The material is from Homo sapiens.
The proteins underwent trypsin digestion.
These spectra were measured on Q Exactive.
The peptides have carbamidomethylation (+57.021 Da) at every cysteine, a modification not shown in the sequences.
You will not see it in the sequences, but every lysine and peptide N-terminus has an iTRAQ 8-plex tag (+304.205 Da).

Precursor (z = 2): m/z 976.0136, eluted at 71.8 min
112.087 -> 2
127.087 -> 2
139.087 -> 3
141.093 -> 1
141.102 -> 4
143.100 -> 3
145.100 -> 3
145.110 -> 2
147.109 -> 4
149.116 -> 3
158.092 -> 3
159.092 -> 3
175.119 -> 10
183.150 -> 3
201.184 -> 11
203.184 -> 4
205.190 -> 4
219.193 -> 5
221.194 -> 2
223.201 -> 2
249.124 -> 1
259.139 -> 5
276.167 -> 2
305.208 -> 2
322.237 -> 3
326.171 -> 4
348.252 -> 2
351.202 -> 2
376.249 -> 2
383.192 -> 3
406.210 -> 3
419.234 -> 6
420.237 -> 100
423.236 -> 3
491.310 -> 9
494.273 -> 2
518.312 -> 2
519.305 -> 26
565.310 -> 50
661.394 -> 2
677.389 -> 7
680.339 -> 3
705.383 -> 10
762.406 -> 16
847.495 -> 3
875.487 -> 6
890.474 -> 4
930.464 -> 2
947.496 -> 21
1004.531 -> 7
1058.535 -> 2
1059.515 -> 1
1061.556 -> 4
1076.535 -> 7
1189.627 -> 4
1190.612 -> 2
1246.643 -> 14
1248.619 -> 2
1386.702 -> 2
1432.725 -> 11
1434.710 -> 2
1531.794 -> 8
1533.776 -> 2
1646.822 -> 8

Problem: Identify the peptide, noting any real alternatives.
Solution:
1. DVWGIEGPIDAAFTR (99%)

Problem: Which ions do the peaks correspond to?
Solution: {"y1": 175.119, "y2": 276.167, "y3": 423.236, "y4": 494.273, "y5": 565.310, "y6": 680.339, "y8": 890.474, "y9": 947.496, "y10": 1076.535, "y11": 1189.627, "y12": 1246.643, "y13": 1432.725, "y14": 1531.794, "b1": 420.237, "b2": 519.305, "b3": 705.383, "b4": 762.406, "b5": 875.487, "b6": 1004.531, "b7": 1061.556, "b10": 1386.702, "y1-NH3": 158.092, "y2-NH3": 259.139, "y3-NH3": 406.210, "y9-NH3": 930.464, "y10-H2O": 1058.535, "y10-NH3": 1059.515, "a2": 491.310, "a3": 677.389, "a5": 847.495, "internal FT": 249.124, "internal PID": 326.171, "internal GPID": 383.192, "Imm-R-NH3": 112.087, "Imm-W": 159.092}

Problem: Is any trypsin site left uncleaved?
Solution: No, none.

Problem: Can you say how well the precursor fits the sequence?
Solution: Calculated m/z 976.0150 implies an error of -1.4 ppm.

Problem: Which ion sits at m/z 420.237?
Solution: That's b1 at m/z 420.237, in other words the first residue (D), charge 1+.

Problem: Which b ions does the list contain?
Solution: b1, b2, b3, b4, b5, b6, b7 and b10.